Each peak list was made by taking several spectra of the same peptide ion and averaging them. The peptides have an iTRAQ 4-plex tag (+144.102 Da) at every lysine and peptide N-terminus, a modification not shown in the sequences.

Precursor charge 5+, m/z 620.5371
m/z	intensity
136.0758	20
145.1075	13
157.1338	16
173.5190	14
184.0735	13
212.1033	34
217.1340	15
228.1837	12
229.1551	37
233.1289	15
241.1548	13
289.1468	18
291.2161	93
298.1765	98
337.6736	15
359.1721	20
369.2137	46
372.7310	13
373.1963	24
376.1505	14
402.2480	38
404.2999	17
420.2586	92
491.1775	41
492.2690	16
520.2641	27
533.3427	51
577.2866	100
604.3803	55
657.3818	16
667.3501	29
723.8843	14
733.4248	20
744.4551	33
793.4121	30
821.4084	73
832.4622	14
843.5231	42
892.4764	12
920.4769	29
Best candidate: NNFGPFVPNFLKVPYDDLEALEK
Probability: 99%
Theoretical neutral mass: 3097.6490 Da
Taxon: Plasmodium falciparum
Ions assigned: y1 = 291.2161, y2 = 420.2586, y3 = 533.3427, y4 = 604.3803, y5 = 733.4248, b2 = 373.1963, b3 = 520.2641, b4 = 577.2866, b6 = 821.4084, b7 = 920.4769, b12++ = 832.4622, y2-H2O = 402.2480, a3 = 492.2690, a6 = 793.4121, a7 = 892.4764, internal PN = 212.1033, internal PNF = 359.1721, internal PYD = 376.1505, internal PYDD = 491.1775, internal PNFLK = 744.4551, internal PNFLKV = 843.5231, imm. Y = 136.0758, cleaved tag = 145.1075

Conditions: Material from Plasmodium falciparum was analysed. Which fragmentation method? HCD.